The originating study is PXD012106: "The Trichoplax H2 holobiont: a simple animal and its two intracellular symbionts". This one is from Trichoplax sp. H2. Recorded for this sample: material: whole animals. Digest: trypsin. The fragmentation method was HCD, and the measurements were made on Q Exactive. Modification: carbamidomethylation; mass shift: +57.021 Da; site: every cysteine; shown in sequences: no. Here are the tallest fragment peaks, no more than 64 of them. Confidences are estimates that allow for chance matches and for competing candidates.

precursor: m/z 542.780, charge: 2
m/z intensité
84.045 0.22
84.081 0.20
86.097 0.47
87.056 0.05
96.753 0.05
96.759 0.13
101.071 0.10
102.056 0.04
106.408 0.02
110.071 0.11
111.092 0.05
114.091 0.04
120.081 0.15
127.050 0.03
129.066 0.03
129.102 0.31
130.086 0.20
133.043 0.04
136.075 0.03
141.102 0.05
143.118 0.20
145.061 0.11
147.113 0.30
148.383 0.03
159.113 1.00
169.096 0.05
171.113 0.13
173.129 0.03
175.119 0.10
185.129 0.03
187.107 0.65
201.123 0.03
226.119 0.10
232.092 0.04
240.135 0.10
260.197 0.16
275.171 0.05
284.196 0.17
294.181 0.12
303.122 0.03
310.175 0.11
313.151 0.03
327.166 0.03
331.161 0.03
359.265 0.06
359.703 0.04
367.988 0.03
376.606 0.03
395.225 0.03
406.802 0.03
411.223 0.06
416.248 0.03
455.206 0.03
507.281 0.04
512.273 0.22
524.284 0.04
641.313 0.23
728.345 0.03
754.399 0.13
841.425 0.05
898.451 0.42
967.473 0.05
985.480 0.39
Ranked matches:
1. VSGSLETTYK [0.99]
Modified residues: none | Calculated monoisotopic mass: 1083.5448 Da | Share of listed intensity explained: 70% | Protein match: Voltage-dependent anion-selective channel protein 2 (TRIADDRAFT_38158, B3S657) | Neutral mass: 1083.545 Da
Peak labels:
imm. E-H2O	84.045
imm. K-NH3	84.081
imm. L/I	86.097
imm. E	102.056
int. SG-H2O	127.050
y1-H2O	129.102
y1-NH3	130.086
imm. Y	136.075
int. SG	145.061
y1	147.113
a2	159.113
b2-H2O	169.096
int. SL-CO	173.129
b2	187.107
int. SL	201.123
b3-H2O	226.119
int. SGS	232.092
y2	310.175
b4-H2O	313.151
b4	331.161
y3	411.223
y4	512.273
y5	641.313
y6	754.399
y7	841.425
y8	898.451
y9-H2O	967.473
y9	985.480